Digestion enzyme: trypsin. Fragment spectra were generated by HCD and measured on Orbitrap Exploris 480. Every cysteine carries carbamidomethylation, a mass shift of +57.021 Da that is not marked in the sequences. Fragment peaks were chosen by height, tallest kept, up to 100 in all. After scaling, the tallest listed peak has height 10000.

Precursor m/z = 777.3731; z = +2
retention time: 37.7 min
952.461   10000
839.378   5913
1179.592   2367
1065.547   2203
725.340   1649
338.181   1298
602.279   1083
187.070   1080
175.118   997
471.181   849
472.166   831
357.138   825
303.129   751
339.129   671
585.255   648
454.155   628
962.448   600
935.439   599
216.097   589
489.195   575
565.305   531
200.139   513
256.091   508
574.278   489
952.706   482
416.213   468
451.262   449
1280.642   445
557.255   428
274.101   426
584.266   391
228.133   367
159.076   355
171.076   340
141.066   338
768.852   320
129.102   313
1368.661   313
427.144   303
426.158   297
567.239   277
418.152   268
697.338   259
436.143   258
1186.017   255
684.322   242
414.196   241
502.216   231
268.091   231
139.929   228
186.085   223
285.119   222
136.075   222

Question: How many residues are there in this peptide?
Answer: Residues: 13.

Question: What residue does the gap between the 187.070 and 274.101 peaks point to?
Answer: Difference 87.031, in line with serine (S) (residue mass 87.032).

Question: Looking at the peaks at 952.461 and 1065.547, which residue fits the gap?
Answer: A gap of 113.086 fits leucine or isoleucine (L/I), residue mass 113.084.

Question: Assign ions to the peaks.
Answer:
| m/z | ion |
|---|---|
| 175.12 | y(1) |
| 338.18 | y(2) |
| 451.26 | y(3) |
| 565.31 | y(4) |
| 725.34 | y(5) |
| 839.38 | y(6) |
| 952.46 | y(7) |
| 1065.55 | y(8) |
| 1179.59 | y(9) |
| 1280.64 | y(10) |
| 187.07 | b(2) |
| 274.10 | b(3) |
| 489.20 | b(5) |
| 602.28 | b(6) |
| 935.44 | y(7)-17 |
| 256.09 | b(3)-18 |
| 357.14 | b(4)-18 |
| 471.18 | b(5)-18 |
| 472.17 | b(5)-17 |
| 584.27 | b(6)-18 |
| 585.26 | b(6)-17 |
| 697.34 | b(7)-18 |
| 159.08 | a(2) |
| 574.28 | a(6) |
| 768.85 | p-17^2 |
| 200.14 | internal-NI-28 |
| 216.10 | internal-TN |
| 228.13 | internal-NI |
| 285.12 | internal-STN-18 |
| 303.13 | internal-STN |
| 416.21 | internal-STNI |
| 418.15 | internal-DSTN |
| 136.08 | immonium Y |

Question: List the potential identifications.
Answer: ADSTNILNCNIYR, very high

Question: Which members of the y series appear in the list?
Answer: y1, y2, y3, y4, y5, y6, y7, y8, y9 and y10.

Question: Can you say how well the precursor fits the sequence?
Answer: Theoretical m/z 777.3725; mass error +0.8 ppm.

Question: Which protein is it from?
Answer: UNC-34 (unc-34, G5EG53), residues 55 to 67.

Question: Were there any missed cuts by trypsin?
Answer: The peptide contains none.